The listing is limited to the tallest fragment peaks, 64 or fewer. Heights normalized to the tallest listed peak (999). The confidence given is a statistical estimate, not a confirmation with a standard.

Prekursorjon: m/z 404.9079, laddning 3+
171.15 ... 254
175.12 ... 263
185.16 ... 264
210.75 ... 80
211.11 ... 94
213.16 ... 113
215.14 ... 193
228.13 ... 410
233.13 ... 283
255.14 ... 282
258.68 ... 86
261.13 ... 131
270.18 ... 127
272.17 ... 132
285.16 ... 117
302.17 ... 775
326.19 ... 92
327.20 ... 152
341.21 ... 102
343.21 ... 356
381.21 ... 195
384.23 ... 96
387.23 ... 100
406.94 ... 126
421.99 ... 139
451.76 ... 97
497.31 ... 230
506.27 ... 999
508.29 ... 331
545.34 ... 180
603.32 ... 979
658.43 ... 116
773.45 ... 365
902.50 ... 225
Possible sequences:
1) VQVIGIPYAPR [high, 99%]
Mods: none; Elemental formula: C57H93N15O14; Calculated mass: 1211.7026 Da; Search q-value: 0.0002; Species: Aquifex aeolicus
Ion assignments: 506.27 [y4], 603.32 [y5], 302.17 [y5 2+], 228.13 [b2], 343.21 [y3], 255.14 [y2-NH3], 185.16 [int(VI-CO)], 175.12 [y1], 497.31 [b5], 327.20 [b3], 272.17 [y2], 270.18 [int(VIG)], 213.16 [int(VI)], 211.11 [b2-NH3], 326.19 [y3-NH3]

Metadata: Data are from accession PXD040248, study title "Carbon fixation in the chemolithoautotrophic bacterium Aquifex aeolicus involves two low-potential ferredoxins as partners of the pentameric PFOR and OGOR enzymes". The sample comes from Aquifex aeolicus. Recorded for this sample: strain: VF5; material: cells; medium: SME mineral medium with thiosulfate under H2/CO2; time: late exponential phase; extract: total protein extract (5% SDS), S-Trap digestion. The sample was digested using trypsin. Mass spectrometer: Q Exactive. Fragmentation method: HCD.